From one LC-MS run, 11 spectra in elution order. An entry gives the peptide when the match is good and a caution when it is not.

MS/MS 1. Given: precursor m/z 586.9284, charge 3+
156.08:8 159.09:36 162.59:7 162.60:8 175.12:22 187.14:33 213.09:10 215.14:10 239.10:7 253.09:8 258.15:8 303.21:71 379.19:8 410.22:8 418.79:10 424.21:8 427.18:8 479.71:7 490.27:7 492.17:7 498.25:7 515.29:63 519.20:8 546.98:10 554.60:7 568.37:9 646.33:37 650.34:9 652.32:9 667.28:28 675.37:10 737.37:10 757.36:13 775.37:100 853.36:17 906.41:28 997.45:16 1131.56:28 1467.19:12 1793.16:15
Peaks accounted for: 159.09 = imm W, 175.12 = y1, 213.09 = internal-PD, 258.15 = y4²⁺, 303.21 = y2, 379.19 = y6-H2O²⁺, 427.18 = b7²⁺, 515.29 = y4, 646.33 = y5, 667.28 = b6, 757.36 = y6-H2O, 775.37 = y6, 853.36 = b7, 906.41 = y7
Assignment: KGS(ph)SVQWMEMPDKR
Probability: 50%
Could also be: KGSS(ph)VQWMEMPDKR (prob. 45%)

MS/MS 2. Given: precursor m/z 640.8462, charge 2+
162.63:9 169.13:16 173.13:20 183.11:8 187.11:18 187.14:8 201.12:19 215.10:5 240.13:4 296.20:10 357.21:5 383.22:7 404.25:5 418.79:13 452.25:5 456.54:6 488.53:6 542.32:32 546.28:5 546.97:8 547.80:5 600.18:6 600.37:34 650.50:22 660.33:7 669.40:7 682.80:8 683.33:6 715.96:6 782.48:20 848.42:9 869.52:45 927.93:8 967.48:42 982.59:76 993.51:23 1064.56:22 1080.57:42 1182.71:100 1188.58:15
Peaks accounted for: 173.13 = a2, 183.11 = b2-H2O, 201.12 = b2, 296.20 = b3-H2O, 357.21 = internal-VKE, 383.22 = b4-H2O, 404.25 = y3, 542.32 = y10-H3PO4²⁺, 600.37 = y5, 669.40 = y6-H3PO4, 782.48 = y7-H3PO4, 967.48 = y8, 982.59 = y9-H3PO4, 1080.57 = y9
Assignment: VTLSLS(ph)PVKEK
Probability: 99%

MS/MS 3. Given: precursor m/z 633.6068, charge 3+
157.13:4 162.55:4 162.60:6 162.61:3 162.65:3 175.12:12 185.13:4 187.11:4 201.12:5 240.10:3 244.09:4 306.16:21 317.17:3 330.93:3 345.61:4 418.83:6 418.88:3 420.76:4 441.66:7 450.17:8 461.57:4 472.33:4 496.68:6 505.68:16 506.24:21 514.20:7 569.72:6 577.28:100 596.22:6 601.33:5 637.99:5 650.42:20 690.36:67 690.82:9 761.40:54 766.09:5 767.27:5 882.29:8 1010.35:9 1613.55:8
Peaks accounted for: 157.13 = internal-AI-CO, 175.12 = y1, 185.13 = internal-AI, 201.12 = b2, 244.09 = b4-H2O²⁺, 306.16 = y2, 441.66 = b7²⁺, 496.68 = b8-H2O²⁺, 505.68 = b8²⁺, 506.24 = y4, 569.72 = b9²⁺, 577.28 = y5, 596.22 = b10-H2O²⁺, 690.36 = y6, 761.40 = y7, 767.27 = b6, 882.29 = b7, 1010.35 = b8
Assignment: LSHS(ph)FDDQQAIAAEMR
Probability: 90%
Could also be: LS(ph)HSFDDQQAIAAEMR (prob. 10%)

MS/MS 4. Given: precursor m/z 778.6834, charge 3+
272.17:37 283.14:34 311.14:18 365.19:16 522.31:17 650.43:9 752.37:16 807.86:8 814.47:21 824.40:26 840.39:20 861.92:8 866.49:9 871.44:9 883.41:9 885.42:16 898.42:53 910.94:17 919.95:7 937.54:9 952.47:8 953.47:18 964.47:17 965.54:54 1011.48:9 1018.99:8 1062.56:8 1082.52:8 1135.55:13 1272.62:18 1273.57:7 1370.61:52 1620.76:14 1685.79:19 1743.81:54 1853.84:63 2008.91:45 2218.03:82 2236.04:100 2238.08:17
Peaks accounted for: 272.17 = y2, 365.19 = b3, 522.31 = y4, 752.37 = y6, 883.41 = y7, 885.42 = b8, 1011.48 = y8, 1743.81 = y16-H3PO4, 2008.91 = y18-H3PO4
Assignment: NLHQSGFTLS(ph)GTQMDDHIPR
Probability: 45%
Could also be: NLHQSGFTLSGT(ph)QMDDHIPR (prob. 40%)

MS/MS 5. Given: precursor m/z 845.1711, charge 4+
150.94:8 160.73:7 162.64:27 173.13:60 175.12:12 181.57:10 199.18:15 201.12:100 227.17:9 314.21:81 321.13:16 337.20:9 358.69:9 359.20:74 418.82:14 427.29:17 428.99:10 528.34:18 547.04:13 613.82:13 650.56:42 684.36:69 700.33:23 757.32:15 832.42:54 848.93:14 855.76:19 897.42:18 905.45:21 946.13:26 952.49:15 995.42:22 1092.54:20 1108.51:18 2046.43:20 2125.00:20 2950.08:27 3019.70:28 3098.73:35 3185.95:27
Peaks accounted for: 173.13 = a2, 175.12 = y1, 199.18 = internal-LI-CO, 201.12 = b2, 227.17 = internal-LI, 314.21 = b3, 359.20 = y3, 427.29 = b4, 528.34 = b5, 684.36 = y6, 700.33 = y13²⁺, 832.42 = y23³⁺, 995.42 = y9, 1092.54 = y20²⁺, 1108.51 = y10
Assignment: SLILTSTS(ph)PTLPRPHSPLPGHIGSS(ph)PLDSPR
Probability: 50%
Could also be: SLILTS(ph)TSPTLPRPHSPLPGHIGSS(ph)PLDSPR (prob. 10%); SLILTSTS(ph)PTLPRPHSPLPGHIGS(ph)SPLDSPR (prob. 10%); SLILTST(ph)SPTLPRPHSPLPGHIGSS(ph)PLDSPR (prob. 5%); none of these (prob. 25%)

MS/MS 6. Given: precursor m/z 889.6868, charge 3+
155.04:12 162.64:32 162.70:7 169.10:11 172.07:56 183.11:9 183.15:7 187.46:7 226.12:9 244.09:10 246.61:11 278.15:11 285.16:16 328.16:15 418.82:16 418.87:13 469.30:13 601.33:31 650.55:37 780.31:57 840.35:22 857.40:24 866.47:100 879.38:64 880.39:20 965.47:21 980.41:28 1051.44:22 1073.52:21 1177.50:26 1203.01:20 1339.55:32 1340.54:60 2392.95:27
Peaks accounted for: 155.04 = b2-NH3, 172.07 = b2, 278.15 = y2, 285.16 = b3, 780.31 = y6, 879.38 = y7, 980.41 = y8, 1051.44 = y9, 1339.55 = y12
Assignment: GNLPS(ph)PALES(ph)SDSSNATVEDEEMK
Probability: 35%
Could also be: GNLPS(ph)PALESS(ph)DSSNATVEDEEMK (prob. 20%); GNLPS(ph)PALESSDS(ph)SNATVEDEEMK (prob. 10%); GNLPS(ph)PALESSDSS(ph)NATVEDEEMK (prob. 5%); none of these (prob. 30%)

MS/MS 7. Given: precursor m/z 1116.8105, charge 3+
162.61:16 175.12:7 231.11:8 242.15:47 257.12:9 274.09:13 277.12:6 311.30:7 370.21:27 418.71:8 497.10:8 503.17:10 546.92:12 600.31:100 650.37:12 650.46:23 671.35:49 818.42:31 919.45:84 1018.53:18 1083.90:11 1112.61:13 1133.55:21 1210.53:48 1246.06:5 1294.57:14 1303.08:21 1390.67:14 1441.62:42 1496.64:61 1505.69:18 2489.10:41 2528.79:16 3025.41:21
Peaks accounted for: 175.12 = y1, 242.15 = b2, 257.12 = internal-QQ, 277.12 = internal-FE, 370.21 = b3, 600.31 = y5, 671.35 = y6, 818.42 = y7, 919.45 = y8, 1018.53 = y9, 1133.55 = y10, 1303.08 = y23-H3PO4²⁺
Assignment: IQQFEDAGS(ph)DEEDIWDEKDVTFAPEAQR
Probability: 90%

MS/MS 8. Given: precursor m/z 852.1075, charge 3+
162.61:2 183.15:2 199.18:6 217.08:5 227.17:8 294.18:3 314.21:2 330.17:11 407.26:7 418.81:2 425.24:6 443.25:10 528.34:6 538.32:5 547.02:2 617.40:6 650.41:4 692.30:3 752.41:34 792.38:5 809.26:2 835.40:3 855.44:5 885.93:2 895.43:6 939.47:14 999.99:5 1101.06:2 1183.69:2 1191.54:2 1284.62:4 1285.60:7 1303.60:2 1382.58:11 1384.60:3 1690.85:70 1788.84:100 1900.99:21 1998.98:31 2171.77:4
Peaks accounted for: 199.18 = a2, 217.08 = internal-SE, 227.17 = b2, 294.18 = internal-PPV, 314.21 = b3, 330.17 = internal-LSE, 407.26 = internal-LPPV, 425.24 = b4-H2O, 443.25 = b4, 538.32 = b5-H2O, 617.40 = internal-PLPPVL, 752.41 = y7, 999.99 = y19²⁺, 1284.62 = y13-H3PO4, 1382.58 = y13, 1690.85 = y17-H3PO4, 1788.84 = y17, 1900.99 = y19-H3PO4, 1998.98 = y19
Assignment: LLSELPLPPVLPGGDHS(ph)PPQSPAR
Probability: 90%

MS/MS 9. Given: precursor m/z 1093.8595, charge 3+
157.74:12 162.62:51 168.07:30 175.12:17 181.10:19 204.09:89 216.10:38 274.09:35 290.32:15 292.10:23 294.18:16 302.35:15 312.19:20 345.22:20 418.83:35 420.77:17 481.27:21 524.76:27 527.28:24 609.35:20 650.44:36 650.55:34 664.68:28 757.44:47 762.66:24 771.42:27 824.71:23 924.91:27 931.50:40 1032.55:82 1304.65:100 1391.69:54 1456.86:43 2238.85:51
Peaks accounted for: 175.12 = y1, 216.10 = b2, 294.18 = internal-PTL-H2O, 312.19 = internal-PTL, 345.22 = y3, 527.28 = b5, 757.44 = y7, 931.50 = y9, 1032.55 = y10, 1304.65 = y14, 1391.69 = y15
Assignment: SQPTLPTSNVQMS(ph)PVIQSGGSATSSPAMLGIR
Probability: 55%
Could also be: SQPTLPTS(ph)NVQMSPVIQSGGSATSSPAMLGIR (prob. 20%); SQPTLPT(ph)SNVQMSPVIQSGGSATSSPAMLGIR (prob. 10%)

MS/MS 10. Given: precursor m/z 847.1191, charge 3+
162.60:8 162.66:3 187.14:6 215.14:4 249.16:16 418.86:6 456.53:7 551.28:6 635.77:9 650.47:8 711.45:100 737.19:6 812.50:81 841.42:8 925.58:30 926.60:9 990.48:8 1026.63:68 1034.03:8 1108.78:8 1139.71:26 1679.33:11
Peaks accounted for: 187.14 = internal-TI-CO, 215.14 = internal-TI, 249.16 = a2, 635.77 = b11-NH3²⁺, 711.45 = y7, 812.50 = y8, 925.58 = y9, 990.48 = b18-NH3²⁺, 1026.63 = y10, 1139.71 = y11
Assignment: YIEKTS(ph)PTGETILTITPAAAILR
Probability: 45%
Could also be: YIEKT(ph)SPTGETILTITPAAAILR (prob. 5%); YIEKTSPT(ph)GETILTITPAAAILR (prob. 5%); none of these (prob. 45%)

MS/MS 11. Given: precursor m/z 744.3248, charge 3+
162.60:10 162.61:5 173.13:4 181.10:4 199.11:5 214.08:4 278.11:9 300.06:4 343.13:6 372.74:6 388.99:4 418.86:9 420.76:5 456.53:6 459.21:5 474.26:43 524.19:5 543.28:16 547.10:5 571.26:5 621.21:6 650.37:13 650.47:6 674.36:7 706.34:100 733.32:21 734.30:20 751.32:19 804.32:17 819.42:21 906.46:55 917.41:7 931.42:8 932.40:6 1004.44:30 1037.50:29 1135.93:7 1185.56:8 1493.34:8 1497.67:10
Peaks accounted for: 181.10 = internal-PT-H2O, 199.11 = internal-PT, 214.08 = b3-H2O, 278.11 = internal-YN, 343.13 = b4-H2O, 459.21 = y7²⁺, 474.26 = y4, 524.19 = b5, 543.28 = y5-H3PO4, 621.21 = b6-NH3, 706.34 = y6-H3PO4, 733.32 = b7-H2O, 734.30 = b7-NH3, 751.32 = b7, 804.32 = y6, 819.42 = y7-H3PO4, 906.46 = y8-H3PO4, 917.41 = y7, 931.42 = b9-H2O, 932.40 = b9-NH3, 1004.44 = y8, 1037.50 = y9-H3PO4
Assignment: SGSEYNLPTFMSLYS(ph)PTEK
Probability: 90%

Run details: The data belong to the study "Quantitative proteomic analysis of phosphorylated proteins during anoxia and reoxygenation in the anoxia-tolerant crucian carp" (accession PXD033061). The sample was prepared from Carassius carassius. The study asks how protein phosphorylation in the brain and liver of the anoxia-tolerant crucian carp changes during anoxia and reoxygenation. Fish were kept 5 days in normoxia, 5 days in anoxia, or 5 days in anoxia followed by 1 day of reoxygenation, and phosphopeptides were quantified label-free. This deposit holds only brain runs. Conditions of this sample: material: brain; extract: phosphopeptides (TiO2 enrichment). Digestion of the proteins employed trypsin. Instrument for these spectra: Q Exactive.